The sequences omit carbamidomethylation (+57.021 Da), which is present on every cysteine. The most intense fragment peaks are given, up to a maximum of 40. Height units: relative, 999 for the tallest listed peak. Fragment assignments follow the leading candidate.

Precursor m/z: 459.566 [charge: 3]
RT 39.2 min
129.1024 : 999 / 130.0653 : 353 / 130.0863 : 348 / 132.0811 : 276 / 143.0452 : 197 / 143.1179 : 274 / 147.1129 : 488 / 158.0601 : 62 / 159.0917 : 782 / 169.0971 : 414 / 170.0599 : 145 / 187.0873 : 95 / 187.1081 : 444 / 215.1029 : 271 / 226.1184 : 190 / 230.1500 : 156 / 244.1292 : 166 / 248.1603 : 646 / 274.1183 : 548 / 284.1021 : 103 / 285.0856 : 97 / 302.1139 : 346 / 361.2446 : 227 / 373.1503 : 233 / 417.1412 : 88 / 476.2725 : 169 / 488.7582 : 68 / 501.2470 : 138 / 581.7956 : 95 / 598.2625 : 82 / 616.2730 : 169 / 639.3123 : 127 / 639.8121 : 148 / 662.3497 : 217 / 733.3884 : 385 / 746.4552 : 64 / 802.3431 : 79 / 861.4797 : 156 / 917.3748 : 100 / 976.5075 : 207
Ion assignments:
- y1, 147.1129
- y2, 248.1603
- y3, 361.2446
- y4, 476.2725
- y5, 662.3497
- y6, 733.3884
- y7, 861.4797
- y8, 976.5075
- y8(2+), 488.7582
- y9(2+), 581.7956
- y10(2+), 639.3123
- b2, 215.1029
- y1-H2O, 129.1024
- y1-NH3, 130.0863
- y2-H2O, 230.1500
- a2, 187.1081
- int. DK, 244.1292
- int. DW-CO, 274.1183
- int. DW, 302.1139
- int. AWD, 373.1503
- int. DWD, 417.1412
- int. WDKA, 501.2470
- immonium W, 159.0917
- y10(2+) 13C, 639.8121
Matches: {"VDWDKAWDITK": "secure"}
Chemical formula: C64H93N15O19
Bonds covered: 10 of 10
Precursor neutral mass: 1375.676 Da
Stretches of unproven order: none

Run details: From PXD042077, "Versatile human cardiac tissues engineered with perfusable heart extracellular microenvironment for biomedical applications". Species of origin: Sus scrofa domesticus. Conditions of this sample: material: decellularized heart extracellular matrix hydrogel. The proteins were cleaved with trypsin. Mass spectrometer: Q Exactive HF. Fragmentation method: HCD.